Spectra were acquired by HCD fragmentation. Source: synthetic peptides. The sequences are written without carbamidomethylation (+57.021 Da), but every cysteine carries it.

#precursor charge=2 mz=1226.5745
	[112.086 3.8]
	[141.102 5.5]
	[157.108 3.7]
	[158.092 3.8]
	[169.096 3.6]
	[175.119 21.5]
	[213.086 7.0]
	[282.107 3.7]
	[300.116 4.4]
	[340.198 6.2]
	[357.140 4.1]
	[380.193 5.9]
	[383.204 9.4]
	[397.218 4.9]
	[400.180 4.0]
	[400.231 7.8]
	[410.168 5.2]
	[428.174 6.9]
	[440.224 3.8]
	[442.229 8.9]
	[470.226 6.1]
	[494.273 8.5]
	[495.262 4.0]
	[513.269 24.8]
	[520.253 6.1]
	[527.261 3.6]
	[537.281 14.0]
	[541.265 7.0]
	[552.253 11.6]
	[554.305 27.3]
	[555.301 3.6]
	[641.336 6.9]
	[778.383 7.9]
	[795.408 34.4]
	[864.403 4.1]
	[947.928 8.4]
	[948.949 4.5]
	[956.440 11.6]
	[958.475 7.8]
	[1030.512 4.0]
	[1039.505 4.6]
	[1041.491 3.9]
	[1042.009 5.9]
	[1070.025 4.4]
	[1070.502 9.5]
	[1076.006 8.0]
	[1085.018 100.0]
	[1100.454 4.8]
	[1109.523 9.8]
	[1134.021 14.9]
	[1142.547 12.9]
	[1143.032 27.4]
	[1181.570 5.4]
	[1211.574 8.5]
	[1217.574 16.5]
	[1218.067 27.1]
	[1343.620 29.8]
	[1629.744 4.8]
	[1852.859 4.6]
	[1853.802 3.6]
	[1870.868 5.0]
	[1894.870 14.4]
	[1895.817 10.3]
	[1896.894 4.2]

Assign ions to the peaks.
* 175.119 = y1 +R
* 400.231 = y4 +PGA
* 554.305 = y6 +PG
* 641.336 = y7 +S
* 795.408 = y9 +PG
* 958.475 = y10 +Y
* 1343.620 = y14
* 864.403 = y19++
* 956.440 = y21++ +PS
* 1041.491 = y23++ +GL
* 1085.018 = y24++ +S
* 1142.547 = y25++ +D
* 169.096 = b2 +AP
* 428.174 = b5 +DSG
* 541.265 = b6 +L
* 1109.523 = b13
* 157.108 = y1-H2O
* 158.092 = y1-NH3
* 383.204 = y4-NH3
* 440.224 = y5-NH3
* 537.281 = y6-NH3
* 778.383 = y9-NH3
* 1894.870 = y21-NH3
* 947.928 = y21-NH3++
* 1076.006 = y24-H2O++
* 1134.021 = y25-NH3++
* 410.168 = b5-H2O
* 141.102 = a2
* 400.180 = a5
* 513.269 = a6
* 1217.574 = precursor-H2O++
* 1218.067 = precursor-NH3++
* 213.086 = PD internal
* 282.107 = PDS-H2O internal
* 300.116 = PDS internal
* 357.140 = PDSG internal
* 380.193 = PGPGA internal
* 470.226 = PDSGL internal
* 112.086 = Imm-R-NH3

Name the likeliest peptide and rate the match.
APDSGLPSGGGGRPGCAYPGSPGPGAR
Confidence: secure

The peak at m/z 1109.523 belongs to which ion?
The peak at m/z 1109.523 is b13: the first 13 residues (APDSGLPSGGGGR), charge 1+.